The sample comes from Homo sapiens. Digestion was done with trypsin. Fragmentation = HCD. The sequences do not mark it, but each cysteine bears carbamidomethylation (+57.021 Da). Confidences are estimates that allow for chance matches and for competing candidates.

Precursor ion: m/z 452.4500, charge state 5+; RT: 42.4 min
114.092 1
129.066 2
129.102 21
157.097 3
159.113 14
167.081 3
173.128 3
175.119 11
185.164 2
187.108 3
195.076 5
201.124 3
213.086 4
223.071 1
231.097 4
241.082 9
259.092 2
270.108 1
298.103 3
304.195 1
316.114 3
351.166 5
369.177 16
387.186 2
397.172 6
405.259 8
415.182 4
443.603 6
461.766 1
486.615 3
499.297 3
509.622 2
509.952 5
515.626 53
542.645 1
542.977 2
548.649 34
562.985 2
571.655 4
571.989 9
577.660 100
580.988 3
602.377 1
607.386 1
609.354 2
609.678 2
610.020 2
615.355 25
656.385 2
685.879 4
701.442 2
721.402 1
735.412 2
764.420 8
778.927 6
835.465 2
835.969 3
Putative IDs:
- EEGVISVSEDRTVRVWLKR, 99%
Modified residues: none | Theoretical neutral mass: 2257.2179 Da | Error: -1.9 ppm | Explained intensity: 77% | Bonds covered: 12 of 18 | Species: Homo sapiens | Stretches of unproven order: R11-R14, W16-K18
Peak annotations:
ion	m/z
int. GV-CO	129.102
int. GV	157.097
int. SV-CO	159.113
int. IS-CO	173.128
y1+	175.119
int. SV	187.108
int. IS	201.124
a2+	231.097
b2-H2O+	241.082
b2+	259.092
b3-H2O+	298.103
b3+	316.114
a4+	387.186
b4-H2O+	397.172
y9+++	405.259
b4+	415.182
y10+++	443.603
y11+++	486.615
y12+++	515.626
y13+++	548.649
y14+++	577.660
y4+	602.377
y9++	607.386
y15+++	615.355
y10-NH3++	656.385
y5+	701.442
y12-NH3++	764.420